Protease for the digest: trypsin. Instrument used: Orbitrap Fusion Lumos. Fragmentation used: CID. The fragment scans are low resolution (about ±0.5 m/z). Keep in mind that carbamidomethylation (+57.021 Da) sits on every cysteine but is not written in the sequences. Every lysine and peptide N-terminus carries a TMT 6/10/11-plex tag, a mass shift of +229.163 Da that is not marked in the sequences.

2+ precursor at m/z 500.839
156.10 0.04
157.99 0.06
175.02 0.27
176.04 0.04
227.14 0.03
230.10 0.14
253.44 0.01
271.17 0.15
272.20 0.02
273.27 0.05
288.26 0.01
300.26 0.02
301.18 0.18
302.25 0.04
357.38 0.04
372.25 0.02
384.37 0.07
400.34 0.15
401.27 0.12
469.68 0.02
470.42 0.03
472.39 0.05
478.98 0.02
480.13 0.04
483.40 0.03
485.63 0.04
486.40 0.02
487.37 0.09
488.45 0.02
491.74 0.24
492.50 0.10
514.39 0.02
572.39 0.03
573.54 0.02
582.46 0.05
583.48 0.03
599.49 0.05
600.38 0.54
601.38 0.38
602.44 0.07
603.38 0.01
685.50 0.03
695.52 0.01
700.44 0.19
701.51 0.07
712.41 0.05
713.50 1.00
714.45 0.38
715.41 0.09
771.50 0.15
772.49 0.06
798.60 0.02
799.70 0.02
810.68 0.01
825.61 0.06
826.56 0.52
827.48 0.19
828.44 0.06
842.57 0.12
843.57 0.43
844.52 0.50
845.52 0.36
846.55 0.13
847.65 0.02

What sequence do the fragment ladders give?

The 2+ precursor at m/z 500.839 corresponds to a neutral mass of 999.663 Da.

y ions: C-terminus first, starting mass water plus a proton (19.018):
y1 175.02: +156.00 = R
y2 288.26: +113.24 = L/I
y3 401.27: +113.01 = L/I
y4 514.39: +113.12 = L/I
y5 601.38: +86.99 = S
y6 700.44: +99.06 = V
The gap from the last y ion to the whole peptide (MH+) is 300.23, which corresponds to A with the terminal +229.16

Stepping through the b ions from the N-terminus, beginning from a proton (1.007):
b1 301.18: +300.17 = A with the terminal +229.16
b2 400.34: +99.16 = V
b3 487.37: +87.03 = S
b4 600.38: +113.01 = L/I
b5 713.50: +113.12 = L/I
b6 826.56: +113.06 = L/I
End of the b ladder to MH+ - H2O: 156.10 = R

The spectrum is assigned to AVSLLIR, calculated mass 999.664 Da. The steps do not tell L from I, so the letters chosen there are not shown by the ladders.

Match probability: 99%
Fragment assignments: y1-NH3 at 157.99, y1 at 175.02, y2-NH3 at 271.17, a1 at 273.27, y2 at 288.26, b1 at 301.18, a2 at 372.25, b2 at 400.34, y3 at 401.27, b3 at 487.37, b3 iso1 at 488.45, precursor-H2O 2+ at 491.74, y4 at 514.39, a4 at 572.39, b4-H2O at 582.46, b4 at 600.38, y5 at 601.38, y5 iso1 at 602.44, a5 at 685.50, b5-H2O at 695.52, y6 at 700.44, y6 iso1 at 701.51, b5 at 713.50, b5 iso1 at 714.45, a6 at 798.60, b6 at 826.56, b6 iso1 at 827.48